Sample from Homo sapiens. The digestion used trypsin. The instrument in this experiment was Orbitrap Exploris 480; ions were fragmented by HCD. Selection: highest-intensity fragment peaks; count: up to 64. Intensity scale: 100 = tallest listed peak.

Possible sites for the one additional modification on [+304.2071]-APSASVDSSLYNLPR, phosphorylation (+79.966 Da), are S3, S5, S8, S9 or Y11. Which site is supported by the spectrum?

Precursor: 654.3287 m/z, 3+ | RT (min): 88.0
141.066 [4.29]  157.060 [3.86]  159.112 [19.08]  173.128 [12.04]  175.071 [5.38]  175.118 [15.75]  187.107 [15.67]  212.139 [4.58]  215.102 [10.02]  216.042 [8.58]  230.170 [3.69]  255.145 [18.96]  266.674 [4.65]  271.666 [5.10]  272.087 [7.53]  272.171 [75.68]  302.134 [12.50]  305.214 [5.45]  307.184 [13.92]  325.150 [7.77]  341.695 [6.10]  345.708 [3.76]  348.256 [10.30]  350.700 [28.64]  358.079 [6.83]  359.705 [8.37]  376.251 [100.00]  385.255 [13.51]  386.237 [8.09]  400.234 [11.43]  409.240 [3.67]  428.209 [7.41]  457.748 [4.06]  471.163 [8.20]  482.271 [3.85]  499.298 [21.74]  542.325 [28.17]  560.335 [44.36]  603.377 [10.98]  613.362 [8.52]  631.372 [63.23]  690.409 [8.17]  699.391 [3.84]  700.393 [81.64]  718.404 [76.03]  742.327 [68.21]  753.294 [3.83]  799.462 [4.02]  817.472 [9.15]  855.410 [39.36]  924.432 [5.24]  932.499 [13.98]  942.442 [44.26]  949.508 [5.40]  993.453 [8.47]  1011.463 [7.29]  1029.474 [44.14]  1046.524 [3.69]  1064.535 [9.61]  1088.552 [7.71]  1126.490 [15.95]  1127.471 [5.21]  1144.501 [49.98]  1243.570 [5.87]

The modified site is Y11, giving [+304.2071]-APSASVDSSLY[+79.9663]NLPR. Take y6++ at 428.209, y5 at 742.327 and y6 at 855.410: this evidence fits Y11 and not S9. Compatible with y5 at 742.327, y6 at 855.410 and y7 at 942.442: Y11. Not compatible: S8. Ion(s) b5 at 718.404, y5 at 742.327 and y9 at 1144.501: match for Y11, no match for S5.

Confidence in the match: firm, 99%
Fragment matches: 175.12 (y1), 272.17 (y2), 385.26 (y3), 499.30 (y4), 742.33 (y5), 855.41 (y6), 428.21 (y6++), 942.44 (y7), 1029.47 (y8), 1144.50 (y9), 1243.57 (y10), 376.25 (b1), 560.34 (b3), 631.37 (b4), 718.40 (b5), 817.47 (b6), 932.50 (b7), 255.15 (y2-NH3), 482.27 (y4-NH3), 924.43 (y7-H2O), 1011.46 (y8-H2O), 1126.49 (y9-H2O), 1127.47 (y9-NH3), 542.33 (b3-H2O), 613.36 (b4-H2O), 700.39 (b5-H2O), 799.46 (b6-H2O), 1088.55 (b9-H2O), 348.26 (a1), 603.38 (a4), 690.41 (a5), 157.06 (int. SS-H2O), 159.11 (int. SV-CO), 175.07 (int. SS), 187.11 (int. SV), 215.10 (int. VD), 302.13 (int. SVD), 358.08 (int. Y[+79.9663]N), 471.16 (int. LY[+79.9663]N), 216.04 (immonium Y(ph)), 305.21 (whole tag)